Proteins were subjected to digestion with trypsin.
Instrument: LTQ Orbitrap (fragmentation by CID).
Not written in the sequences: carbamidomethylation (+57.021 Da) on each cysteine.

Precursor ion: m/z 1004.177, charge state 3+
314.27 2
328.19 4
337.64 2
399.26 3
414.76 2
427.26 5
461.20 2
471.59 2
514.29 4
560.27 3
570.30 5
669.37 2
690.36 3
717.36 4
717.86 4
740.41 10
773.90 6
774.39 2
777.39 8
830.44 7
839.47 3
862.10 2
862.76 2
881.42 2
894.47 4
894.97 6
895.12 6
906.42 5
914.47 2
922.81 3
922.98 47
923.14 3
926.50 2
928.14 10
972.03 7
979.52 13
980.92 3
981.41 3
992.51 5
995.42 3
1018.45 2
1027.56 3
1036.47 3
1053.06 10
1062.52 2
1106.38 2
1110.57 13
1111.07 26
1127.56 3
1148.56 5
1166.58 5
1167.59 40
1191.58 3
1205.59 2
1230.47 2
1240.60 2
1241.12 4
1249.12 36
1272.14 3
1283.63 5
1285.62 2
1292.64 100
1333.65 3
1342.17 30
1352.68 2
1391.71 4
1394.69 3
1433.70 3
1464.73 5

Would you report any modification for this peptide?
None.

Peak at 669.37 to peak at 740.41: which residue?
The gap equals 71.04 and corresponds to alanine (A), which has a residue mass of 71.04.

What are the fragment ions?
y6 (570.30), y7 (669.37), y8 (740.41), y9 (839.47), y10 (926.50), y11 (1027.56), y14 (1433.70), y14(2+) (717.36), y15(2+) (773.90), y16(2+) (830.44), y17(2+) (894.47), y18(2+) (922.98), y19(2+) (979.52), y20(2+) (1053.06), y21(2+) (1110.57), y22(2+) (1167.59), y23(2+) (1249.12), y24(2+) (1292.64), y25(2+) (1342.17), y25(3+) (895.12), y26(2+) (1391.71), y26(3+) (928.14), b3 (328.19), b4 (427.26), b5 (514.29), b8 (906.42), b10 (1166.58), b13 (1464.73), y18-NH3(2+) (914.47), y23-NH3(2+) (1240.60), y24-H2O(2+) (1283.63), b9-NH3 (1036.47), b10-H2O (1148.56), b11-H2O (1205.59), b12-H2O (1333.65), a4 (399.26), y14(2+) 13C (717.86), y17(2+) 13C (894.97), y21(2+) 13C (1111.07), y23-NH3(2+) 13C (1241.12)

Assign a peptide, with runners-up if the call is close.
LDVVSYNDFLGQIIDQYTSVAVTGAHGK
Probability: 99%
Runners-up: -